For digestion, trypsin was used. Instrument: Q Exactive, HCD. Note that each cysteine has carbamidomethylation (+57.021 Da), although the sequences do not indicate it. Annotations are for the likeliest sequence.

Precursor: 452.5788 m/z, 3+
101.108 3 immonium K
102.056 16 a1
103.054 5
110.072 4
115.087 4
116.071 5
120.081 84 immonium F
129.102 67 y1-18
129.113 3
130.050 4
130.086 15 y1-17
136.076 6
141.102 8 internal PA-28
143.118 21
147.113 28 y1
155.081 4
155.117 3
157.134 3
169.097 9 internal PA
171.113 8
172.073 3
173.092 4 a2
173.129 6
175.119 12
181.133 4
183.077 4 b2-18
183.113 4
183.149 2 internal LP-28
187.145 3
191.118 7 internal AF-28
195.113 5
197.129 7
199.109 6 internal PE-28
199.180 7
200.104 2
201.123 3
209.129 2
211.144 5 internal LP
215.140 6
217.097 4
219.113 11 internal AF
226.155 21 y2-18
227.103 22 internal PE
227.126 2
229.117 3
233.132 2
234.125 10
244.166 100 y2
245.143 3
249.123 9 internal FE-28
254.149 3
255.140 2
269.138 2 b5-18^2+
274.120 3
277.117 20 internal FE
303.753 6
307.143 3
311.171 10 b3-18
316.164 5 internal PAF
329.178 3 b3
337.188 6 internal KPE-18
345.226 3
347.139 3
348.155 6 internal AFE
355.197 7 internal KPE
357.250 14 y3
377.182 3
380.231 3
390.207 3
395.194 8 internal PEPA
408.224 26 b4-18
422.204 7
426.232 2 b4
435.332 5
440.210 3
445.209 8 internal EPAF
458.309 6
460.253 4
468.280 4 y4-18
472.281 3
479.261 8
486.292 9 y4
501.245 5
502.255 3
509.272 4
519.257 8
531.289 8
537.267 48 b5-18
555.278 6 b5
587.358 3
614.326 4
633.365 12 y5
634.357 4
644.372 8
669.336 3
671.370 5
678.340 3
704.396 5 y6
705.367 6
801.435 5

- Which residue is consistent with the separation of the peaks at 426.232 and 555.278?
  Here the gap is 129.046, a match for glutamate (E) with its residue mass of 129.043.

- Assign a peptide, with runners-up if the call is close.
  EAKPEPAFELPK (confidence 0.99)

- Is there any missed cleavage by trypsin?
  No missed sites.

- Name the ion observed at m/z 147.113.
  m/z 147.113 is due to y1, that is, the last residue (K), charge 1+.